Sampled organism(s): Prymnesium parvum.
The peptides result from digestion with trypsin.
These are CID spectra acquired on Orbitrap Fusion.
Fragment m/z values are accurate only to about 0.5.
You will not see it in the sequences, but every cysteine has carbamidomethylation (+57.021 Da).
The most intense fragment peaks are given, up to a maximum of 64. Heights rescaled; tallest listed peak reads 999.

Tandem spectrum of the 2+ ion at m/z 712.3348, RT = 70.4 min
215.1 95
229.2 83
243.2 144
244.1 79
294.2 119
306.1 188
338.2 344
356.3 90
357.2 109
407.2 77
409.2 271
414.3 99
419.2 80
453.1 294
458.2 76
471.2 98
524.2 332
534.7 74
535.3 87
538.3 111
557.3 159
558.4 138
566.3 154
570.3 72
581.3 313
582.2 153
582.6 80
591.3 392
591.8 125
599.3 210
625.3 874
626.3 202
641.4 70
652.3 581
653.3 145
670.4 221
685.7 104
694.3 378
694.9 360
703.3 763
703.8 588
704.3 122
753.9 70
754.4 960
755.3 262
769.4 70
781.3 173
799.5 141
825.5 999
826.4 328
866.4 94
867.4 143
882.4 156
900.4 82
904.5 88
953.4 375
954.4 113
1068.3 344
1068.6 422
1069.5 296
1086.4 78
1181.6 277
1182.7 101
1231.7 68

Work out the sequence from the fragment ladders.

The precursor m/z of 712.3348 at charge 2+ translates to a neutral mass of 1422.655 Da.

For the y series, read from the C-terminus and start from water plus a proton (19.018):
y2 338.2: +319.2 = a gap that may be R + Y (this step gives no order)
y3 409.2: +71.0 = A
y4 524.2: +115.0 = D
y5 625.3: +101.1 = T
y6 754.4: +129.1 = E
y7 825.5: +71.1 = A
y8 953.4: +127.9 = K/Q
y9 1068.6: +115.2 = D
y10 1181.6: +113.0 = L/I
What is left from the last y ion to MH+: 242.1 = a gap that may be E + L/I, or K/Q + N (this step gives no order)

The b ions, taken from the N-terminus, build up from a proton (1.007):
b2 243.2: +242.2 = a gap that may be E + L/I, or K/Q + N (this step gives no order)
b3 356.3: +113.1 = L/I
b4 471.2: +114.9 = D
b5 599.3: +128.1 = K/Q
b6 670.4: +71.1 = A
b7 799.5: +129.1 = E
b8 900.4: +100.9 = T
b? 1086.4: +186.0 = a gap that may be W, or A + D, or E + G, or S + V (this step gives no order)
What remains between the final b ion and the whole peptide (MH+, less water)? 319.3 = a gap that may be R + Y (this step gives no order)

Reading, N- to C-terminus: [gap 242.2]LD(K/Q)AETDA[gap 319.2] (unresolved stretches are given as masses). Mass does not tell L from I, so L stands for either.

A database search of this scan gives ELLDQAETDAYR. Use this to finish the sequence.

242.2 Da is EL, whose residues add up to 242.127.
319.2 Da is YR, whose residues add up to 319.164.
Calculated mass 1422.663 Da; observed 1422.655 Da.

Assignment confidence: 99%
Peak assignments: 215.1 a2, 243.2 b2, 338.2 y2, 356.3 b3, 409.2 y3, 471.2 b4, 524.2 y4, 534.7 y9 2+, 581.3 b5-H2O, 591.3 y10 2+, 599.3 b5, 625.3 y5, 626.3 y5 isotope, 652.3 b6-H2O, 653.3 b6-H2O isotope, 670.4 b6, 703.3 precursor-H2O 2+, 754.4 y6, 755.3 y6 isotope, 781.3 b7-H2O, 799.5 b7, 825.5 y7, 826.4 y7 isotope, 882.4 b8-H2O, 900.4 b8, 953.4 y8, 954.4 y8 isotope, 1068.6 y9, 1086.4 b10, 1181.6 y10, 1182.7 y10 isotope, 1231.7 b11-H2O